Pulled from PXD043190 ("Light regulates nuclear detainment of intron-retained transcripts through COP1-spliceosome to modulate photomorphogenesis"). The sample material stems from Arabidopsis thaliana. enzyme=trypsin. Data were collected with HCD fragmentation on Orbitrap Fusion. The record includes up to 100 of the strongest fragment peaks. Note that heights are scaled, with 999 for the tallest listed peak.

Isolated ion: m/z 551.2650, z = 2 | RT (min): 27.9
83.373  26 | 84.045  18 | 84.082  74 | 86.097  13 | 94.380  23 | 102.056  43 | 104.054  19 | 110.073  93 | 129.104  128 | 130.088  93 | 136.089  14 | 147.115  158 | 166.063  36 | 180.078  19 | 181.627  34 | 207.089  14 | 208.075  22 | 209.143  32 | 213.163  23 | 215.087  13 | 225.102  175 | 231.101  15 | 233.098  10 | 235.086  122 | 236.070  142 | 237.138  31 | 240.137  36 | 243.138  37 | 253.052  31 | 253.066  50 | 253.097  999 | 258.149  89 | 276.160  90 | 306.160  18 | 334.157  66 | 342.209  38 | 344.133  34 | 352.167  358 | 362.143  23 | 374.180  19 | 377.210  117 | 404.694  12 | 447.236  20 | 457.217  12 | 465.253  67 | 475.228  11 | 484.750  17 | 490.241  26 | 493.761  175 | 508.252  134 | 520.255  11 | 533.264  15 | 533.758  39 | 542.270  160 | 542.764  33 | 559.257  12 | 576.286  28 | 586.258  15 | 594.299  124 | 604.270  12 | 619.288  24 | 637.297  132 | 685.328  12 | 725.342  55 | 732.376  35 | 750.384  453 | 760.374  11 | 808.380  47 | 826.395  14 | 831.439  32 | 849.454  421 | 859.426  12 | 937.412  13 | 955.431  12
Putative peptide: DHVLEMTEK
Est. probability: 99%
Modified residues: none; Elemental formula: C46H76N12O17S; Theoretical neutral mass: 1100.5172 Da; Error: -1.6 ppm; Neutral mass: 1100.515 Da; Order not fixed by the main ion series: none
Fragment assignments: 84.045 = immonium E-H2O, 84.082 = immonium K-NH3, 86.097 = immonium L/I, 102.056 = immonium E, 104.054 = immonium M, 110.073 = immonium H, 129.104 = y1-H2O, 130.088 = y1-NH3, 147.115 = y1, 209.143 = int HV-CO, 213.163 = int VL, 215.087 = int MT-H2O, 225.102 = a2, 231.101 = int TE, 233.098 = int MT, 235.086 = b2-H2O, 237.138 = int HV, 243.138 = int LE, 253.097 = b2, 258.149 = y2-H2O, 276.160 = y2, 334.157 = b3-H2O, 342.209 = int VLE, 344.133 = int EMT-H2O, 352.167 = b3, 362.143 = int EMT, 374.180 = int LEM, 377.210 = y3, 404.694 = b7-H2O++, 465.253 = b4, 475.228 = int LEMT, 484.750 = y8-H2O++, 490.241 = y4-H2O, 493.761 = y8++, 508.252 = y4, 542.270 = precursor-H2O++, 542.764 = precursor-NH3++, 576.286 = b5-H2O, 594.299 = b5, 619.288 = y5-H2O, 637.297 = y5, 725.342 = b6, 732.376 = y6-H2O, 750.384 = y6, 808.380 = b7-H2O, 826.395 = b7, 831.439 = y7-H2O, 849.454 = y7, 955.431 = b8